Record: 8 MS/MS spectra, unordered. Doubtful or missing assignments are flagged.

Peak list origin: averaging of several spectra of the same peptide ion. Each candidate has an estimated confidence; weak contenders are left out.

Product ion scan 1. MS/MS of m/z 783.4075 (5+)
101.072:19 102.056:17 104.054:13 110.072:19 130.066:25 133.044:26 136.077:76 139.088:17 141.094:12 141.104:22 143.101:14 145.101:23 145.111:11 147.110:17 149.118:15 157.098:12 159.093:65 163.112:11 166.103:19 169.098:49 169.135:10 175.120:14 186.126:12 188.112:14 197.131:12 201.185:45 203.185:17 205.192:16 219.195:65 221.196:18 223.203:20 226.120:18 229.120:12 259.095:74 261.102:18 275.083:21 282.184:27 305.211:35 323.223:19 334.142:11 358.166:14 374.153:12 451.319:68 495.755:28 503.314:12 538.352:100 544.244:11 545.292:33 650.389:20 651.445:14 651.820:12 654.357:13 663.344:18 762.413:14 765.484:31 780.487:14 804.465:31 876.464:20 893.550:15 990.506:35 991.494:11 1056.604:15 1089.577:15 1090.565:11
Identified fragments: [(451.32, "y1"), (538.35, "y2"), (651.45, "y3"), (765.48, "y4"), (893.55, "y5"), (1056.60, "y6"), (503.31, "b2"), (663.34, "b3"), (762.41, "b4"), (876.46, "b5"), (990.51, "b6"), (1089.58, "b7"), (282.18, "PAI internal"), (374.15, "C[Carbamidomethyl]VN internal"), (101.07, "imm. Q"), (102.06, "imm. E"), (133.04, "imm. C(cam)"), (136.08, "imm. Y"), (159.09, "imm. W"), (305.21, "cleaved tag"), (991.49, "b6 isotope"), (1090.57, "b7 isotope")]
Top candidate: [iTRAQ8plex]-PTC[Carbamidomethyl]VNNVETLC[Carbamidomethyl]NVPAILAN[Deamidated]GVEWYQNISK[iTRAQ8plex] - leaning; [iTRAQ8plex]-PTC[Carbamidomethyl]VNNVETLC[Carbamidomethyl]N[Deamidated]VPAILANGVEWYQNISK[iTRAQ8plex] - doubtful

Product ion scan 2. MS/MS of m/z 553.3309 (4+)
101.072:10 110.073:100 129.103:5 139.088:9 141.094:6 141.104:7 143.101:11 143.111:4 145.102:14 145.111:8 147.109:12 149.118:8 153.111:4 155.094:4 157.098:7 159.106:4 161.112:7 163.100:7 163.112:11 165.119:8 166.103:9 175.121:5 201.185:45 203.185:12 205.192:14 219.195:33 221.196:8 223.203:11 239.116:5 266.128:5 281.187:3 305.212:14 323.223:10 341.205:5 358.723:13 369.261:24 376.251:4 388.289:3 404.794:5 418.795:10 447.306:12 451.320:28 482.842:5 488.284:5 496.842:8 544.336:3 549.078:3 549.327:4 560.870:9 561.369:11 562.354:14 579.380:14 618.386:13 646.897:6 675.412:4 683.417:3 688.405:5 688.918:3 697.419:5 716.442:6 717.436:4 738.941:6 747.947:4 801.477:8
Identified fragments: [(451.32, "y1"), (579.38, "y2"), (716.44, "y3"), (358.72, "y3 2+"), (488.28, "y6 2+"), (369.26, "b1 2+"), (418.80, "b2 2+"), (447.31, "b3 2+"), (496.84, "b4 2+"), (560.87, "b5 2+"), (618.39, "b6 2+"), (646.90, "b7 2+"), (697.42, "b8 2+"), (747.95, "b9 2+"), (561.37, "y2-H2O"), (562.35, "y2-NH3"), (688.41, "b8-H2O 2+"), (738.94, "b9-H2O 2+"), (549.08, "precursor-NH3 4+"), (129.10, "VG-CO internal"), (157.10, "VG internal"), (239.12, "TH internal"), (266.13, "HQ internal"), (101.07, "imm. Q"), (110.07, "imm. H"), (305.21, "cleaved tag"), (549.33, "precursor-NH3 4+ isotope"), (688.92, "b8-H2O 2+ isotope"), (717.44, "y3 isotope")]
Top candidate: [iTRAQ8plex]-K[iTRAQ8plex]VGVQN[Deamidated]GTTHQK[iTRAQ8plex] - confident
Cleavages seen: 11 of 11

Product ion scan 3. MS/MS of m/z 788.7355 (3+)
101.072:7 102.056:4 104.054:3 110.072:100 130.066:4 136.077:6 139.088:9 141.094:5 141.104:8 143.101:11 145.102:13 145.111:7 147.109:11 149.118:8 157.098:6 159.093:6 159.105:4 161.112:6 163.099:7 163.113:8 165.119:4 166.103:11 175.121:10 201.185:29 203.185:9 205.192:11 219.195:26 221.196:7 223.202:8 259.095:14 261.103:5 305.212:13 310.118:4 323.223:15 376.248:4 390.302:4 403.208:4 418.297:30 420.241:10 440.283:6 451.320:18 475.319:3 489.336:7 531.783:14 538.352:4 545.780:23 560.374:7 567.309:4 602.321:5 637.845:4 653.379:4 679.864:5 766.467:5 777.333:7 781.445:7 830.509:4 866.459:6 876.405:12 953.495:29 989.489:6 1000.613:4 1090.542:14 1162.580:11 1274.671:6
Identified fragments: [(175.12, "y1"), (403.21, "y3"), (777.33, "y6"), (876.41, "y7"), (989.49, "y8"), (418.30, "b1"), (781.45, "b4"), (953.50, "b6"), (1090.54, "b7"), (545.78, "b7 2+"), (602.32, "b8 2+"), (1274.67, "b9"), (637.85, "b9 2+"), (390.30, "a1"), (310.12, "GDH internal"), (102.06, "imm. E"), (104.05, "imm. M"), (110.07, "imm. H"), (305.21, "cleaved tag")]
Top candidate: [iTRAQ8plex]-LTFDGDHLATIVNMENNR - confident
Cleavages seen: 11 of 17

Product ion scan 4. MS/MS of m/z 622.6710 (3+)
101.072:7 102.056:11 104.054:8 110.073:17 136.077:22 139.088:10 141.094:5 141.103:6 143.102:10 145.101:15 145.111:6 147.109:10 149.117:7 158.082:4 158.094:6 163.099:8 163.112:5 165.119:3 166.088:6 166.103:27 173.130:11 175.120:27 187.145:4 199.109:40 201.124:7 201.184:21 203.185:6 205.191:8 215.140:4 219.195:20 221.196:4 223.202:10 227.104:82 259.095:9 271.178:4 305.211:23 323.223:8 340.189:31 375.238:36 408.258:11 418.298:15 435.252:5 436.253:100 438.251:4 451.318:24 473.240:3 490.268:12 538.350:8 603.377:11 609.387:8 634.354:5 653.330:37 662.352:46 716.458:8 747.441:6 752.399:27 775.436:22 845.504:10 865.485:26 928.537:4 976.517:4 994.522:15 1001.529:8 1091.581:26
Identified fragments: [(175.12, "y1"), (375.24, "y3"), (490.27, "y4"), (653.33, "y5"), (752.40, "y6"), (865.49, "y7"), (994.52, "y8"), (1091.58, "y9"), (436.25, "b1"), (662.35, "b3"), (775.44, "b4"), (1001.53, "b6"), (158.09, "y1-NH3"), (271.18, "y2-NH3"), (473.24, "y4-NH3"), (976.52, "y8-H2O"), (408.26, "a1"), (634.35, "a3"), (747.44, "a4"), (173.13, "SL-CO internal"), (199.11, "PE-CO internal"), (201.12, "SL internal"), (227.10, "PE internal"), (340.19, "PEL internal"), (102.06, "imm. E"), (104.05, "imm. M"), (136.08, "imm. Y"), (305.21, "cleaved tag")]
Top candidate: [iTRAQ8plex]-MPELPELVYDSLR - confident
Cleavages seen: 10 of 12

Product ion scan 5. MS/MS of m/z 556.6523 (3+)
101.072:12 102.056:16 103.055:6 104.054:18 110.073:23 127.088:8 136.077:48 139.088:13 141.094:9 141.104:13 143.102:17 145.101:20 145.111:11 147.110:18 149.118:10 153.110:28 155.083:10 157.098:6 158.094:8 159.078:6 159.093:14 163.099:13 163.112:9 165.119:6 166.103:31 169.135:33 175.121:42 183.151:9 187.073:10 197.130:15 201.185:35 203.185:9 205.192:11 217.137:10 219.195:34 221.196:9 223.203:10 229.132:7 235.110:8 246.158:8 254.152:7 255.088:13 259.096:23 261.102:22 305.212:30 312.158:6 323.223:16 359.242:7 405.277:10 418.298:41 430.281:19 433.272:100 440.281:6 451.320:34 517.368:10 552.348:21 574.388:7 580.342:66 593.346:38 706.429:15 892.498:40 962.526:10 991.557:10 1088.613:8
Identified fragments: [(175.12, "y1"), (246.16, "y2"), (359.24, "y3"), (430.28, "y4"), (593.35, "y5"), (706.43, "y6"), (892.50, "y8"), (991.56, "y9"), (1088.61, "y10"), (433.27, "b1"), (580.34, "b2"), (962.53, "b6"), (158.09, "y1-NH3"), (229.13, "y2-NH3"), (405.28, "a1"), (552.35, "a2"), (254.15, "PVG internal"), (101.07, "imm. Q"), (102.06, "imm. E"), (136.08, "imm. Y"), (305.21, "cleaved tag")]
Top candidate: [iTRAQ8plex]-QFPVGEIYALAR - confident
Cleavages seen: 10 of 11

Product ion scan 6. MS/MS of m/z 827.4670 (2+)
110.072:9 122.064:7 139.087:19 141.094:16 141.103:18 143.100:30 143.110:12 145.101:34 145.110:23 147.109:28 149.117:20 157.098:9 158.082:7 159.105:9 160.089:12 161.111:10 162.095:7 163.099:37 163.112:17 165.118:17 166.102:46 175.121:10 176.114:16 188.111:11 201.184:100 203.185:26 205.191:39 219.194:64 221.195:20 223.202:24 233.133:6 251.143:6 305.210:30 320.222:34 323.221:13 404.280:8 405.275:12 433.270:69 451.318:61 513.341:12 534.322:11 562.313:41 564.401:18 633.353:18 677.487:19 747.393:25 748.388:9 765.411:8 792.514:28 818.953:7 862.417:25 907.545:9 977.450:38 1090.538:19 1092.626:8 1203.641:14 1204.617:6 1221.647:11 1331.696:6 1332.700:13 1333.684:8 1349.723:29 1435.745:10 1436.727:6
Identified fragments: [(451.32, "y1"), (564.40, "y2"), (677.49, "y3"), (792.51, "y4"), (907.55, "y5"), (1092.63, "y7"), (1221.65, "y8"), (433.27, "b1"), (562.31, "b2"), (633.35, "b3"), (747.39, "b4"), (862.42, "b5"), (977.45, "b6"), (1090.54, "b7"), (1204.62, "y8-NH3"), (405.28, "a1"), (534.32, "a2"), (818.95, "precursor-NH3 2+"), (305.21, "cleaved tag"), (748.39, "b4 isotope")]
Top candidate: [iTRAQ8plex]-QEANN[Deamidated]DILK[iTRAQ8plex] - confident
Cleavages seen: 8 of 8

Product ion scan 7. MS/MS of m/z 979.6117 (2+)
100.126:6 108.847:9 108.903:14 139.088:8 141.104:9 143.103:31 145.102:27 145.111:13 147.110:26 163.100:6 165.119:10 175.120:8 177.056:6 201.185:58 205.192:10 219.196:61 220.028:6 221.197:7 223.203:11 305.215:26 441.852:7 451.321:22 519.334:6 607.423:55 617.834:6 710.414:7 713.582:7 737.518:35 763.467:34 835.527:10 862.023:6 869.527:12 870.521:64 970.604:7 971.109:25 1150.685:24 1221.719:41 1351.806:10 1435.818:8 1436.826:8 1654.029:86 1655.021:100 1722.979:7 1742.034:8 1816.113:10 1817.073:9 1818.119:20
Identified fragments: [(451.32, "y1"), (607.42, "y2"), (1150.69, "y7"), (1221.72, "y8"), (737.52, "b1"), (1351.81, "b7"), (970.60, "precursor-H2O 2+"), (971.11, "precursor-NH3 2+"), (305.22, "cleaved tag")]
Top candidate: [iTRAQ8plex]-K[iTRAQ8plex]ASVEIDRK[iTRAQ8plex] - confident
Cleavages seen: 4 of 8

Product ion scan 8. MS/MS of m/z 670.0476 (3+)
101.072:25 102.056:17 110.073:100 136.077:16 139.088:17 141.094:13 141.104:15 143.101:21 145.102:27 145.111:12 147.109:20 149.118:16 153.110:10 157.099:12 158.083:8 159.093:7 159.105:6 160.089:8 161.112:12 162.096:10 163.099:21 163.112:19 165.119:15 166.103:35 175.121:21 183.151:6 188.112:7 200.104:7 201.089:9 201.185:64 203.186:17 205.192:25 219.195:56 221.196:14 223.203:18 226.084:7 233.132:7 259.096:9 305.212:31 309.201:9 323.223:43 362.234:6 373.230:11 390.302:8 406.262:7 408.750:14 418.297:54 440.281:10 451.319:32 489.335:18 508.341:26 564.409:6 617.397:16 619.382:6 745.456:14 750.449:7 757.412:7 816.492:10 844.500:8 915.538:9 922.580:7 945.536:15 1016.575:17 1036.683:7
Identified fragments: [(451.32, "y1"), (508.34, "y2"), (750.45, "y4"), (418.30, "b1"), (489.34, "b2"), (617.40, "b3"), (745.46, "b4"), (816.49, "b5"), (945.54, "b6"), (1016.58, "b7"), (619.38, "y3-NH3"), (390.30, "a1"), (101.07, "imm. Q"), (102.06, "imm. E"), (305.21, "cleaved tag")]
Top candidate: [iTRAQ8plex]-LAQQAEALENQGK[iTRAQ8plex] - confident
Cleavages seen: 10 of 12

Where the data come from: organism=Escherichia coli. Peptide fragmentation: HCD.